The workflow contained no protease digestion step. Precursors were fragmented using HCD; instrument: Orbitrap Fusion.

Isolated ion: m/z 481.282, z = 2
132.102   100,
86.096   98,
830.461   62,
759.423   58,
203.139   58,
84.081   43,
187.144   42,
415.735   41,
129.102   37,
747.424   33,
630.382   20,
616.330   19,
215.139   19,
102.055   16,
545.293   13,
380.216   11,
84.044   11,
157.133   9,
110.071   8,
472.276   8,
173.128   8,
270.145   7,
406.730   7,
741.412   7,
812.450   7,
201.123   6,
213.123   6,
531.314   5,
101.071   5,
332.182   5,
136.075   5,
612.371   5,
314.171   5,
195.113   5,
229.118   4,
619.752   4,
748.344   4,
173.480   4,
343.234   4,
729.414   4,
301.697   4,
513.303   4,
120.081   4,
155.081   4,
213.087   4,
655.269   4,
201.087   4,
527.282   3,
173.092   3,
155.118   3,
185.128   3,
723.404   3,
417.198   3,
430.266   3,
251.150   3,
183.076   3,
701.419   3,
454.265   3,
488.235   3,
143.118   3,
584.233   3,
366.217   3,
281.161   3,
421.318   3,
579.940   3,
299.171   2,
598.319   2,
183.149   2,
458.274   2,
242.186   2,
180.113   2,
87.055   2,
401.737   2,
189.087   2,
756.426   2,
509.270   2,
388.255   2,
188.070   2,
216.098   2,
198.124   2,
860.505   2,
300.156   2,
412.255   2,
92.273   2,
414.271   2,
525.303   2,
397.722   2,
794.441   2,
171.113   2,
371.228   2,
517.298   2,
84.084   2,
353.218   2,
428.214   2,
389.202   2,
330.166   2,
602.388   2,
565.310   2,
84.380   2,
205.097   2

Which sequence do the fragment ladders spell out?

The 2+ precursor ion, m/z 481.282, has neutral mass 960.549 Da.

y-ion series, C-terminus onward, starting at 19.018 (water plus a proton):
y1 132.102: +113.084 = L/I
y2 203.139: +71.037 = A
y3 332.182: +129.043 = E
y 747.424: +415.242 = an unresolved gap
y 860.505: +113.081 = L/I
Remainder from the last y ion to MH+: 101.05 = T

b series, N-terminal residue first, counted from a proton (1.007):
b2 215.139: +214.132 = a gap (could be L/I + T, in either order)
b3 343.234: +128.095 = K
b4 430.266: +87.032 = S
b5 531.314: +101.048 = T
b6 630.382: +99.068 = V
b7 759.423: +129.041 = E
b8 830.461: +71.038 = A
From the last b ion to the whole peptide (MH+ - H2O): 113.09 = L/I

The assignment is TLKSTVEAL, and calculation gives its mass as 960.549 Da. The ladders do not distinguish L from I.

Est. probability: 99%
Ions assigned:
132.102: y1 +L
203.139: y2 +A
332.182: y3 +E
747.424: y7
860.505: y8 +L
215.139: b2 +TL
343.234: b3 +K
430.266: b4 +S
531.314: b5 +T
630.382: b6 +V
759.423: b7 +E
380.216: b7++
830.461: b8 +A
415.735: b8++
185.128: y2-H2O
314.171: y3-H2O
729.414: y7-H2O
412.255: b4-H2O
513.303: b5-H2O
612.371: b6-H2O
741.412: b7-H2O
812.450: b8-H2O
406.730: b8-H2O++
187.144: a2
602.388: a6
472.276: parent-H2O++
173.092: int(EA-CO)
173.128: int(TV-CO)
183.076: int(EA-H2O)
189.087: int(ST)
201.087: int(EA)
201.123: int(TV)
229.118: int(VE)
242.186: int(LK)
300.156: int(VEA)
330.166: int(TVE)
417.198: int(STVE)
84.044: immonium E-H2O
84.081: immonium K-NH3
86.096: immonium L/I
102.055: immonium E